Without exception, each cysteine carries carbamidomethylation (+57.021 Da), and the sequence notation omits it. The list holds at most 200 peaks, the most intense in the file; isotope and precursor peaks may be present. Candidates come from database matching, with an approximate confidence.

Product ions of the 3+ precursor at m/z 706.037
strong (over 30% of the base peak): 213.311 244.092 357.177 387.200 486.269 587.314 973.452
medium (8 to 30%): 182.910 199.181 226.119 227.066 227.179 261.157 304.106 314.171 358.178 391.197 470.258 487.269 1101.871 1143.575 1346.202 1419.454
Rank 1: DQLIYNLLK[Acetyl]EEQTPQNK
P(correct): 0.99
Formula: C93H150N24O32; Intensity explained: 69%; Stretches of unproven order: D1-Q2, Y5-L8, E10-Q12, P14-Q15, N16-K17
Matched peaks:
mz,ion
261.157,y2
486.269,y4
587.314,y5
973.452,y8
1143.575,y9
244.092,b2
357.177,b3
470.258,b4
227.066,b2-NH3
226.119,internal PQ
391.197,internal IYN
358.178,b3 isotope
487.269,y4 isotope

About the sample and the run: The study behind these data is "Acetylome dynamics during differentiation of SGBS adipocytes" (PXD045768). Sample organism: Homo sapiens. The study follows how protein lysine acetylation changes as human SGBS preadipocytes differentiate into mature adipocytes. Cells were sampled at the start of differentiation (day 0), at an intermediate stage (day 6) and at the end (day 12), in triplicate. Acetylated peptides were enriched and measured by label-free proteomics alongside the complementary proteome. Sample conditions: strain: SGBS; material: differentiating adipocytes (cells); treatment: adipogenic differentiation; extract: acetyl-lysine immunoaffinity enriched peptides. Digestion: trypsin. MS/MS acquired on Q Exactive HF.